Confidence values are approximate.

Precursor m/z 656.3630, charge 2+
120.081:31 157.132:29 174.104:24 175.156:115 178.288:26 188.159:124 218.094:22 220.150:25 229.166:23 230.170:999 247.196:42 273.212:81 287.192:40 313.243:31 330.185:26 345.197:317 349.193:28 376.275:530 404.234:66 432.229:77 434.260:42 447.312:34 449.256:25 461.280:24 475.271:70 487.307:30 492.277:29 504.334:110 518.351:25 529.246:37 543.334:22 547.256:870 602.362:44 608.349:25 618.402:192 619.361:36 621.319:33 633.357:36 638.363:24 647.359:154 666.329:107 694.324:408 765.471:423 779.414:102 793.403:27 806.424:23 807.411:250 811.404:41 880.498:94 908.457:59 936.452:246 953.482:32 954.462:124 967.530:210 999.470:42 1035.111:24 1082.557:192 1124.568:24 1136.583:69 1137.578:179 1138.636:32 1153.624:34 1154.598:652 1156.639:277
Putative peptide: [TMT6plex]-DSDFLEK[TMT6plex]
Estimated confidence: very strong
Modifications: a TMT 6/10/11-plex tag on the N-terminus and a TMT 6/10/11-plex tag on K7; Calculated monoisotopic mass: 1310.7124 Da; Precursor error: -0.7 ppm; Intensity explained: 64%; Cleavages seen: 6 of 6; Source protein: Acyl-coenzyme A diphosphatase NUDT19 (Nudt19, P11930); Taxon: Mus musculus
Ions assigned:
120.08	F immonium
230.17	intact tag
345.20	b1
376.28	y1
404.23	a2
432.23	b2
487.31	y2-H2O
529.25	b3-H2O
547.26	b3
618.40	y3
647.36	p-H2O²⁺
666.33	a4
694.32	b4
765.47	y4
779.41	a5
807.41	b5
880.50	y5
908.46	a6
936.45	b6
967.53	y6

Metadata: The sample originates from Mus musculus. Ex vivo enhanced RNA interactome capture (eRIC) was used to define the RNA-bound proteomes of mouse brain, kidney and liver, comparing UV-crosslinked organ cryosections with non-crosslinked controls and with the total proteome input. The sample: strain: C57BL/6J; genotype: wild type. The proteins were cleaved with trypsin. Mass spectrometer: Orbitrap Fusion Lumos.